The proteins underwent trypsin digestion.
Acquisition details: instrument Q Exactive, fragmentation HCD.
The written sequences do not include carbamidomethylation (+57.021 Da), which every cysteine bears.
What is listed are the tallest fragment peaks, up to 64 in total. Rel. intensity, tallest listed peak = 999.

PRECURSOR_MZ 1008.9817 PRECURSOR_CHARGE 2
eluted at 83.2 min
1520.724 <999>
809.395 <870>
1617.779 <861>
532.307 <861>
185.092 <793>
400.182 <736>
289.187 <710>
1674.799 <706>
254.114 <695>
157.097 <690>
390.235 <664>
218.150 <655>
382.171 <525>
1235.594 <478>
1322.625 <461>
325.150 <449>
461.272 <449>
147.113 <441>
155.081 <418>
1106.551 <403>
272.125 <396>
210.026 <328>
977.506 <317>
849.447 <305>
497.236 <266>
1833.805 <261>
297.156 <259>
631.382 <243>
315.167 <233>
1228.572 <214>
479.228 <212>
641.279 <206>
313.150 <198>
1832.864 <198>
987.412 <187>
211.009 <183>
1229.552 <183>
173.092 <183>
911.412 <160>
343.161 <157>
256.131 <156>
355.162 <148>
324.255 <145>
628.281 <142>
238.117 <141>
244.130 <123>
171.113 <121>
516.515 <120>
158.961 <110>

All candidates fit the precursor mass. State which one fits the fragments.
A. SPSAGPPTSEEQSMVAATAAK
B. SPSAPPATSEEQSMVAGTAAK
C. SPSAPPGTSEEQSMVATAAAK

Option A: SPSAGPPTSEEQSMVAATAAK.

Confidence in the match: 0.99
Marked peaks:
m/z 147.113: y1+
m/z 218.150: y2+
m/z 289.187: y3+
m/z 390.235: y4+
m/z 461.272: y5+
m/z 532.307: y6+
m/z 631.382: y7+
m/z 849.447: y9+
m/z 977.506: y10+
m/z 1106.551: y11+
m/z 1235.594: y12+
m/z 1322.625: y13+
m/z 1520.724: y15+
m/z 1617.779: y16+
m/z 809.395: y16++
m/z 1674.799: y17+
m/z 1832.864: y19+
m/z 185.092: b2+
m/z 272.125: b3+
m/z 343.161: b4+
m/z 400.182: b5+
m/z 497.236: b6+
m/z 911.412: b10+
m/z 254.114: b3-H2O+
m/z 325.150: b4-H2O+
m/z 382.171: b5-H2O+
m/z 479.228: b6-H2O+
m/z 157.097: a2+
m/z 244.130: a3+
m/z 315.167: a4+
m/z 155.081: int(GP)
m/z 171.113: int(VA)
m/z 173.092: int(AT)
m/z 238.117: int(PSA-H2O)
m/z 256.131: int(PSA)
m/z 313.150: int(PSAG)
m/z 641.279: int(PPTSEE)